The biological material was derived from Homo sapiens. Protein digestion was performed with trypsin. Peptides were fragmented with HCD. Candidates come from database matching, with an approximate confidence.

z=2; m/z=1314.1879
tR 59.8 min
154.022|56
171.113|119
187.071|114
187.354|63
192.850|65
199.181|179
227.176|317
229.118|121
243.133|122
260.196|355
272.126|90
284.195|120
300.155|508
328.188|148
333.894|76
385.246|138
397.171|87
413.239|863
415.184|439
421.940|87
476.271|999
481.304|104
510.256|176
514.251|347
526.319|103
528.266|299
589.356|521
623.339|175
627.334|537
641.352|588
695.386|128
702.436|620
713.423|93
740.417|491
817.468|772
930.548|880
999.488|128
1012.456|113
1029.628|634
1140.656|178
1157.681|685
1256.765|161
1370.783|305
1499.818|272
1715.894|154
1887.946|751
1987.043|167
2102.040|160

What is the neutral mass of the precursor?
Take the m/z, subtract 1.00728, multiply what remains by 2, and you get 2626.361 Da.

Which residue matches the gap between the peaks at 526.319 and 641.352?
The two peaks differ by 115.033; this matches aspartate (D), residue mass 115.027.

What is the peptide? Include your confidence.
LLGELDVGDSEENVQVLDLLSELK
Confidence: near certain, 99%
Alternative assignments: none close

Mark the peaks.
int LG = 171.113 | int GE = 187.071 | a2 = 199.181 | b2 = 227.176 | int LD = 229.118 | int EL = 243.133 | y2 = 260.196 | int DVG = 272.126 | b3 = 284.195 | int LGE = 300.155 | int LDV = 328.188 | a4 = 385.246 | b4 = 413.239 | int GELD = 415.184 | y4 = 476.271 | b5 = 526.319 | y5 = 589.356 | b6-H2O = 623.339 | b6 = 641.352 | y6 = 702.436 | b7 = 740.417 | y7 = 817.468 | y8 = 930.548 | b10 = 999.488 | y9 = 1029.628 | y10-NH3 = 1140.656 | y10 = 1157.681 | y11 = 1256.765 | y12 = 1370.783 | y13 = 1499.818 | y15 = 1715.894 | y17 = 1887.946 | y18 = 1987.043 | y19 = 2102.040